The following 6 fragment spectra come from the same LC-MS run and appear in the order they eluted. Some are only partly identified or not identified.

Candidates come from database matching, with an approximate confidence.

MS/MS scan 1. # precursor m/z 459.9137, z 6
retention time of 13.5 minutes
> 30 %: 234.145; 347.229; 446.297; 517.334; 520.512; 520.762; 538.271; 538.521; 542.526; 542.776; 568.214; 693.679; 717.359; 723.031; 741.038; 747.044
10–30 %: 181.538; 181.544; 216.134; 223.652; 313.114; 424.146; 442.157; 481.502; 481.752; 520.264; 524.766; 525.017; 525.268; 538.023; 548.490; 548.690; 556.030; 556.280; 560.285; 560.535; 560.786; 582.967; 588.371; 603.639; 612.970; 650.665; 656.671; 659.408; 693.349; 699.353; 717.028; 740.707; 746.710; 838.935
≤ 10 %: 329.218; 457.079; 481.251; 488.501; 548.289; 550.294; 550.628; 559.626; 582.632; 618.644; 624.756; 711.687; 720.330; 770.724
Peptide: QGTHITVVSHSRPVGHC(+57.02)LEAAAVLSK
Confidence: 0.90
Precursor error: -0.4 ppm
Backbone bonds with an ion: 7 of 25
Protein match: Pyruvate dehydrogenase E1 component subunit beta, mitochondrial (PDHB, P11177)
Fragment matches: y2-H2O at 216.134, y4++ at 223.652, y2 at 234.145, y3-H2O at 329.218, y3 at 347.229, y4 at 446.297, precursor-NH3^6 at 457.079, y5 at 517.334, y6 at 588.371, b17+++ at 618.644, y7 at 659.408, b19+++ at 699.353, b20+++ at 723.031, b21+++ at 746.710, b21+++ 13C at 747.044, b16-NH3++ at 838.935

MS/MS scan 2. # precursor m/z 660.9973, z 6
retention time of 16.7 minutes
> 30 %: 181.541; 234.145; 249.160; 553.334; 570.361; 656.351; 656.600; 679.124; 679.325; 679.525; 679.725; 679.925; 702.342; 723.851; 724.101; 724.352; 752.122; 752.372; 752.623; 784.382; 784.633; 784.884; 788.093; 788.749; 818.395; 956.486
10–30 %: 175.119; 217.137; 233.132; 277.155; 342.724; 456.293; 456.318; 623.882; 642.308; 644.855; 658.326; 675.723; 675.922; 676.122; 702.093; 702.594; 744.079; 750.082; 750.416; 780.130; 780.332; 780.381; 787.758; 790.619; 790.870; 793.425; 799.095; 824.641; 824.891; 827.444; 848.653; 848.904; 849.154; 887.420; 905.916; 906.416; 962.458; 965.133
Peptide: KLTINPC(+57.02)EISGC(+57.02)PKPTQIIAGDRPDNHWLHYDSK
Confidence: 0.60
Also possible: none of these, 0.40
Fragment matches: y2 at 234.145, b4 at 456.318, b5-NH3 at 553.334, b5 at 570.361, b7 at 827.444, y15++ at 905.916, y15++ 13C at 906.416, b8 at 956.486, y16++ at 962.458

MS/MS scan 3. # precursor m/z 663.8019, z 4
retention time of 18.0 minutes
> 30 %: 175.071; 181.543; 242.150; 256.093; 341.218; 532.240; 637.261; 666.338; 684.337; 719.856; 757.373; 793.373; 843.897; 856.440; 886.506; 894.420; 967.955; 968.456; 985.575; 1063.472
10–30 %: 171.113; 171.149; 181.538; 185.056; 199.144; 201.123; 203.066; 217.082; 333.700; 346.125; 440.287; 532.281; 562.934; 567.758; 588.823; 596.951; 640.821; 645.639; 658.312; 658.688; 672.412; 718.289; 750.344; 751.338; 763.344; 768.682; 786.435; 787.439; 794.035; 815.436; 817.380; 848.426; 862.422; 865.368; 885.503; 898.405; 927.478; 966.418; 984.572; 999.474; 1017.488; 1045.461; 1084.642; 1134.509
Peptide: DSASEEVFTTM(+15.99)ASVC(+57.02)HTLMVQHR
Confidence: 0.90
Precursor error: +0.3 ppm
Backbone bonds with an ion: 9 of 22
Protein match: Ubiquitin-protein ligase E3C (UBE3C, Q15386)
Fragment matches: a2 at 175.071, b2-H2O at 185.056, b2 at 203.066, b3-H2O at 256.093, internal SEE at 346.125, y14+++ at 562.934, y10++ at 640.821, y16+++ at 645.639, y11++ at 684.337, b7 at 718.289, y12++ at 719.856, y13++ at 793.373, y21+++ at 817.380, y14++ at 843.897, y15-CH4SO++ at 862.422, y15++ at 894.420, y16++ at 967.955, y16++ 13C at 968.456, y17++ at 1017.488

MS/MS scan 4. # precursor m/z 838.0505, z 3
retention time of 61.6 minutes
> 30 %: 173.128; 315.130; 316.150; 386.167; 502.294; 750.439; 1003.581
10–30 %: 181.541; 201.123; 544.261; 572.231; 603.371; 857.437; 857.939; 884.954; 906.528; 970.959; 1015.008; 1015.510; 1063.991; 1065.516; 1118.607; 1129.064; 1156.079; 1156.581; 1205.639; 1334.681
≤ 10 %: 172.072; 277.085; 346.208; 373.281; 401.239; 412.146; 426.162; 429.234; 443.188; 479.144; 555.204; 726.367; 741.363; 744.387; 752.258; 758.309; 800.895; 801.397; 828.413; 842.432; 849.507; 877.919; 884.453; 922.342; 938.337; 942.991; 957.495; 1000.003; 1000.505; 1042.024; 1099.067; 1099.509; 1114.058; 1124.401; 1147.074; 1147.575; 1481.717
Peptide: (+42.01)-TGNAGEWC(+57.02)LM(+15.99)ESDPGVFTELIK
Confidence: 0.99
Precursor error: -0.0 ppm
Backbone bonds with an ion: 15 of 21
Protein match: Ubiquitin carboxyl-terminal hydrolase isozyme L5 (UCHL5, Q9Y5K5)
Fragment matches: internal GN at 172.072, internal M(+15.99)E at 277.085, b3 at 315.130, y3 at 373.281, b4 at 386.167, b5-NH3 at 426.162, b5 at 443.188, internal M(+15.99)ESD at 479.144, y9++ at 502.294, b6-NH3 at 555.204, b6 at 572.231, y5 at 603.371, y13++ at 741.363, y6 at 750.439, b7 at 758.309, y7 at 849.507, y15++ at 877.919, y8 at 906.528, y16++ at 970.959, y9 at 1003.581, y18++ at 1063.991, y19++ at 1099.509, y10 at 1118.607, y11 at 1205.639, y12 at 1334.681, y13 at 1481.717

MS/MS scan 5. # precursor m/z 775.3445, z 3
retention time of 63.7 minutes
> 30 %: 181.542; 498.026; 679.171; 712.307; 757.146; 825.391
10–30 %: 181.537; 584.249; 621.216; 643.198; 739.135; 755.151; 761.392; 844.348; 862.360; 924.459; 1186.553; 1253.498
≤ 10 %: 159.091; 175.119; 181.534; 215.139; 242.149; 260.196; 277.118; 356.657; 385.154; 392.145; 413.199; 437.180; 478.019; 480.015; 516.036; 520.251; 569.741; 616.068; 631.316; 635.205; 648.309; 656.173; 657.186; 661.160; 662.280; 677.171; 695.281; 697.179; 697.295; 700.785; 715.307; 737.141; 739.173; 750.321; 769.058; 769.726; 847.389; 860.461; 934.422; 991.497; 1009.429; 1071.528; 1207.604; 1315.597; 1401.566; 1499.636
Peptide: ELC(+57.02)SATAEFEDFVLQFM(+15.99)DR
Confidence: 0.99
Precursor error: -0.9 ppm
Backbone bonds with an ion: 11 of 18
Protein match: Proteasome activator complex subunit 4 (PSME4, Q14997)
Fragment matches: y1 at 175.119, a2 at 215.139, y5++ at 356.657, b3-H2O at 385.154, internal FED at 392.145, y6++ at 413.199, y3 at 437.180, y4-CH4SO at 520.251, y4 at 584.249, y5-CH4SO at 648.309, b6 at 662.280, y5-NH3 at 695.281, y5 at 712.307, b7-H2O at 715.307, y6-CH4SO at 761.392, y6 at 825.391, b8-H2O at 844.348, y7-CH4SO at 860.461, b8 at 862.360, y7 at 924.459, b9 at 1009.429, y8 at 1071.528, y9 at 1186.553, b11 at 1253.498, y10 at 1315.597, b13 at 1499.636

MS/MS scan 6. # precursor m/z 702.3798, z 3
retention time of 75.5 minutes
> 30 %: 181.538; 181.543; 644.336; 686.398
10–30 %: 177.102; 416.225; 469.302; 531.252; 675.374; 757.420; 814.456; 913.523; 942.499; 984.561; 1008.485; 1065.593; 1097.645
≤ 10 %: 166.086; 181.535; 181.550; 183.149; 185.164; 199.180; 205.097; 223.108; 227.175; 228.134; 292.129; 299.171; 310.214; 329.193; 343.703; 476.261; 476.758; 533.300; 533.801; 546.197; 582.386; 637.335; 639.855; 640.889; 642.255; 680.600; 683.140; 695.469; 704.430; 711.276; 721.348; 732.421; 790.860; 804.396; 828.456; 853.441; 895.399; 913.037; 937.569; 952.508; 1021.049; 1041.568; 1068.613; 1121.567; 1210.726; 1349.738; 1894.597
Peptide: GFSFMEPVLIAVQPLFGPR
Confidence: 0.99
Precursor error: -0.2 ppm
Backbone bonds with an ion: 10 of 18
Protein match: Macrophage-stimulating protein receptor (MST1R, Q04912)
Fragment matches: a2 at 177.102, b2 at 205.097, b3 at 292.129, internal AVQ at 299.171, internal PVL at 310.214, y3 at 329.193, y6++ at 343.703, y4 at 476.261, y6 at 686.398, y7 at 814.456, b8 at 895.399, y8 at 913.523, y17-NH3++ at 942.499, y9 at 984.561, b9 at 1008.485, y10 at 1097.645, b10 at 1121.567, y11 at 1210.726

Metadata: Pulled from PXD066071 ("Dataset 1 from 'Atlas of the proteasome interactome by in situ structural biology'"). Organism: Homo sapiens. Sample details: treatment: in situ SDA crosslinking with UV; fraction: SEC fraction 6. Digestion: trypsin. Acquired on Orbitrap Eclipse.